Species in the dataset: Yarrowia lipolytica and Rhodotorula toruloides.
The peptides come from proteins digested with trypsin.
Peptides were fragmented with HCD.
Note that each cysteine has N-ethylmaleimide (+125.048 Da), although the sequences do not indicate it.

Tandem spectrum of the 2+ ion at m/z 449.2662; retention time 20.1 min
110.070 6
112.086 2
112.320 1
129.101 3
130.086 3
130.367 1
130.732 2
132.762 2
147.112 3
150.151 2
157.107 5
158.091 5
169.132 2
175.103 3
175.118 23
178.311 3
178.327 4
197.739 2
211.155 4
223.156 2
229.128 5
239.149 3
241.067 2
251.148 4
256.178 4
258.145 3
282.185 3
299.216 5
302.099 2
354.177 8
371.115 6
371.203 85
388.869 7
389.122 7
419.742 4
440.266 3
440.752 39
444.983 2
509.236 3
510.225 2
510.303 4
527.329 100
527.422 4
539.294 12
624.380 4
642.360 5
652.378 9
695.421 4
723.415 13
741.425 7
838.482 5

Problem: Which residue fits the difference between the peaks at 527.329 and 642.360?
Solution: Measured gap 115.031 versus residue mass 115.027: a match to aspartate (D).

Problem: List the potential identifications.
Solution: RVDPAIAR [99%]

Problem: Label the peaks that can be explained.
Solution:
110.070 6 ?
112.086 2 imm R-NH3
112.320 1 ?
129.101 3 ?
130.086 3 ?
130.367 1 ?
130.732 2 ?
132.762 2 ?
147.112 3 ?
150.151 2 ?
157.107 5 y1-H2O
158.091 5 y1-NH3
169.132 2 ?
175.103 3 ?
175.118 23 y1
178.311 3 ?
178.327 4 ?
197.739 2 ?
211.155 4 ?
223.156 2 ?
229.128 5 y2-NH3
239.149 3 b2-NH3
241.067 2 ?
251.148 4 ?
256.178 4 b2
258.145 3 ?
282.185 3 ?
299.216 5 ?
302.099 2 ?
354.177 8 b3-NH3
371.115 6 ?
371.203 85 b3
388.869 7 ?
389.122 7 ?
419.742 4 ?
440.266 3 parent-H2O 2+
440.752 39 parent-NH3 2+
444.983 2 ?
509.236 3 ?
510.225 2 ?
510.303 4 y5-NH3
527.329 100 y5
527.422 4 ?
539.294 12 b5
624.380 4 a6
642.360 5 y6
652.378 9 b6
695.421 4 a7
723.415 13 b7
741.425 7 y7
838.482 5 ?